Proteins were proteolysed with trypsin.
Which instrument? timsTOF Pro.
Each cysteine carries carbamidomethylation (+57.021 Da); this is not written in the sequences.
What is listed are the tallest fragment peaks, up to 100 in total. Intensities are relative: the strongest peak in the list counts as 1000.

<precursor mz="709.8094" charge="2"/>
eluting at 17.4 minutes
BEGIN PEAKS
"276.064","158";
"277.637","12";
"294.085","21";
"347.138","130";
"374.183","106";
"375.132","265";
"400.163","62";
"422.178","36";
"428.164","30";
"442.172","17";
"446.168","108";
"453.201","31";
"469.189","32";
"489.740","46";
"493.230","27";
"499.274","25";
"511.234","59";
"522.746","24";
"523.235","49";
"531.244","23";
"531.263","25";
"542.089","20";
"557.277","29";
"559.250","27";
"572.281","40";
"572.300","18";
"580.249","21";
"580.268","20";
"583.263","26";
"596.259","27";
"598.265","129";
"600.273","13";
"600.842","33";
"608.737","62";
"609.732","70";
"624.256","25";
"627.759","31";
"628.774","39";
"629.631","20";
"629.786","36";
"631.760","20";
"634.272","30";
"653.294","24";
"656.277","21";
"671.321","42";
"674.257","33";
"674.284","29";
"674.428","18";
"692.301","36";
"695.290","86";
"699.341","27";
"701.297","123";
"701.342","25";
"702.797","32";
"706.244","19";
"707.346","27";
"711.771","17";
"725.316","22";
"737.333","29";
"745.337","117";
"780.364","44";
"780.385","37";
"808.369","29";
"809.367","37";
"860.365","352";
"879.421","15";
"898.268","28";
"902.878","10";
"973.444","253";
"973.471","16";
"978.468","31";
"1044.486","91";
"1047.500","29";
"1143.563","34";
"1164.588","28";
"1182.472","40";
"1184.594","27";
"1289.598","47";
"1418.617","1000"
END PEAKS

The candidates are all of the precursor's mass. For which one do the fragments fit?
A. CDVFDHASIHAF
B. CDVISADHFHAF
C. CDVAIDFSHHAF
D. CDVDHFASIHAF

Result: C, CDVAIDFSHHAF.

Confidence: almost certain, 99%
Identified fragments:
276.06  b2
347.14  a3
374.18  y3
375.13  b3
428.16  b4-H2O
446.17  b4
493.23  y4-H2O
511.23  y4
522.75  y9²⁺
559.25  b5
572.28  y10²⁺
580.27  y5-H2O
598.27  y5
629.79  y11²⁺
656.28  b6-H2O
674.28  b6
701.30  prec-NH3²⁺
745.34  y6
860.37  y7
973.44  y8
1044.49  y9
1143.56  y10
1418.62  prec